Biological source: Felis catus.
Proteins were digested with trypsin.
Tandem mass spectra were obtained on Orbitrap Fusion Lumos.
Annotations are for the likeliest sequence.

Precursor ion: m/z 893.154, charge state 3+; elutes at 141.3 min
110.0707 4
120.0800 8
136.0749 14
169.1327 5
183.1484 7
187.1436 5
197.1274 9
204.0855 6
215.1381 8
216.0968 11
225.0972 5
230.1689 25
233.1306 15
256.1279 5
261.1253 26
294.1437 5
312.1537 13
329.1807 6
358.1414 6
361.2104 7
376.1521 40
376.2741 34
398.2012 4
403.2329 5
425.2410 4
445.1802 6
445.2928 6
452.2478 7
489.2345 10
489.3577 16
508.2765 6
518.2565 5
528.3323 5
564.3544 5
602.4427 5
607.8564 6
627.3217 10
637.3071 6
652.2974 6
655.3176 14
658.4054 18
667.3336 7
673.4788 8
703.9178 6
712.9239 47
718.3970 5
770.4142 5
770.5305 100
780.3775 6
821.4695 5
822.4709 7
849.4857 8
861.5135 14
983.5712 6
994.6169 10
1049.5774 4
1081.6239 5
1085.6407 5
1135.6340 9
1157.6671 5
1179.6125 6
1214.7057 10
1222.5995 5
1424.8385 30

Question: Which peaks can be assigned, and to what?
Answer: 376.2741 y_1, 489.3577 y_2, 602.4427 y_3, 673.4788 y_4, 770.5305 y_5, 994.6169 y_7, 1214.7057 y_9, 607.8564 y_9++, 1424.8385 y_11, 712.9239 y_11++, 849.4857 y_14++, 261.1253 b_2, 376.1521 b_3, 489.2345 b_4, 652.2974 b_5, 703.9178 y_11-H2O++, 197.1274 b_2-CH4SO, 312.1537 b_3-CH4SO, 358.1414 b_3-H2O, 425.2410 b_4-CH4SO, 233.1306 a_2, 216.0968 internal SQ, 225.0972 internal SH, 329.1807 internal SQI, 445.1802 internal GYSH, 518.2565 internal PIGYS, 655.3176 internal PIGYSH, 110.0707 immonium H, 136.0749 immonium Y, 230.1689 intact tag

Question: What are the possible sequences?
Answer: M[+15.9949]LDLYSQISSVPIGYSHPALLK[+229.1629]
Assignment confidence: 99%

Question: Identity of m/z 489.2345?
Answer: The peak at m/z 489.2345 belongs to b_4, i.e. the first 4 residues (MLDL), charge 1+.

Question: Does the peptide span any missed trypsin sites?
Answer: Zero missed sites.